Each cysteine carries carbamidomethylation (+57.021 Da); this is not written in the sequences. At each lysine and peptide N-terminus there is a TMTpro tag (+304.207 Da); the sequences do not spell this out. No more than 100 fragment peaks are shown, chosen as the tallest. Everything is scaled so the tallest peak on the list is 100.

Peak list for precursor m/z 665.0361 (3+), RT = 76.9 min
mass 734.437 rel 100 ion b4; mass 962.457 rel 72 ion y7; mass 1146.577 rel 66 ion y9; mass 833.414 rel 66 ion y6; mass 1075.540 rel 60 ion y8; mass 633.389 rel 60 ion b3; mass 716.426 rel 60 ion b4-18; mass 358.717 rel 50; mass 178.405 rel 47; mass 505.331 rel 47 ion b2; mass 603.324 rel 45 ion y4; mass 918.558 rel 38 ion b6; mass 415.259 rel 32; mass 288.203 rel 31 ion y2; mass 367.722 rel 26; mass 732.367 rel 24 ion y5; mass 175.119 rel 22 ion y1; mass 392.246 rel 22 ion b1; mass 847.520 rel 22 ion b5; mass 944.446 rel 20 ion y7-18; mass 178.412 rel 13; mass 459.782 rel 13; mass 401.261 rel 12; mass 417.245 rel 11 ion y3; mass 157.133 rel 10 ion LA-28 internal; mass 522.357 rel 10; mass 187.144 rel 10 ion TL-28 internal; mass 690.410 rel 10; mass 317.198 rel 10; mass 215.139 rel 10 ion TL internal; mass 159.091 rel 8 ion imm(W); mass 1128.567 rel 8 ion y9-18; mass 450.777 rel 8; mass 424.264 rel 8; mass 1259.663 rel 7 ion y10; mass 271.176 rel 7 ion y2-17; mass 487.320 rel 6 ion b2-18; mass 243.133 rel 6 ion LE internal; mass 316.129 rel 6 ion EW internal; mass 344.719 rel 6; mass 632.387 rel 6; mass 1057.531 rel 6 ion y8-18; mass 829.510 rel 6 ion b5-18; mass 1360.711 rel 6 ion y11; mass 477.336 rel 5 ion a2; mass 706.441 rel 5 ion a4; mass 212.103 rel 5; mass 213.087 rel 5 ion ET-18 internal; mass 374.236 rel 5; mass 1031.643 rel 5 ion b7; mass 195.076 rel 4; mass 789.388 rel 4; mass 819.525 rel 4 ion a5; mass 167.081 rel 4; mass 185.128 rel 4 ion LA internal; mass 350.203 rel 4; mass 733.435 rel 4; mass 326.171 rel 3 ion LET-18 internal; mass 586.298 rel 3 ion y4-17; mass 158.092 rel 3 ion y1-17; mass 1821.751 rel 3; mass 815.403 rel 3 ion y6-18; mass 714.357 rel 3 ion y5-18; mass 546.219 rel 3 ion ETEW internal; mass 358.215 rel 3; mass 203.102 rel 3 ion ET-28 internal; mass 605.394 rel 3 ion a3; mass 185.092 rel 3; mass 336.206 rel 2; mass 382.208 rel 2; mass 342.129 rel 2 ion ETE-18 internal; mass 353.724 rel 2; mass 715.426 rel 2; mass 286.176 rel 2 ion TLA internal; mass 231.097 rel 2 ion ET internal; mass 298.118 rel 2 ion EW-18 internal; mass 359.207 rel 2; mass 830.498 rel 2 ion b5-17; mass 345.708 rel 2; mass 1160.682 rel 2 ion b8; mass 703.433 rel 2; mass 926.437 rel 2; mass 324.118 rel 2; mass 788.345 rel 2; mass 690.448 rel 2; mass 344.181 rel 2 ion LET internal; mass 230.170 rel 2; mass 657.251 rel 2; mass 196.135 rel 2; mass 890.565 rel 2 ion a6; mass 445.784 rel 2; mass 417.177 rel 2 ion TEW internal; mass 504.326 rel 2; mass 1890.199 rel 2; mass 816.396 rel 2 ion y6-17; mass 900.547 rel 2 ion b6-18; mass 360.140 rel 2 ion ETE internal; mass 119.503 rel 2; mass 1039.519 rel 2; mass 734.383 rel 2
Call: SLQTLALETEWELR
P(correct): 0.99
Modified residues: only the fixed ones | Formula: C83[13C]7H146N20[15N]2O28 | Mass error: +0.6 ppm | Bond coverage: 13 of 13 | Protein match: ER membrane protein complex subunit 1 (EMC1, Q8N766) | Taxon: Homo sapiens | Measured neutral mass: 1992.086 Da | Stretches of unproven order: none

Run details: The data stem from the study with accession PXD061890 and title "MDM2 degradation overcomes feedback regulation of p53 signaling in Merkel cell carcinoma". Material from Homo sapiens was analysed. Digest: trypsin. Setup: Orbitrap Fusion Lumos, HCD.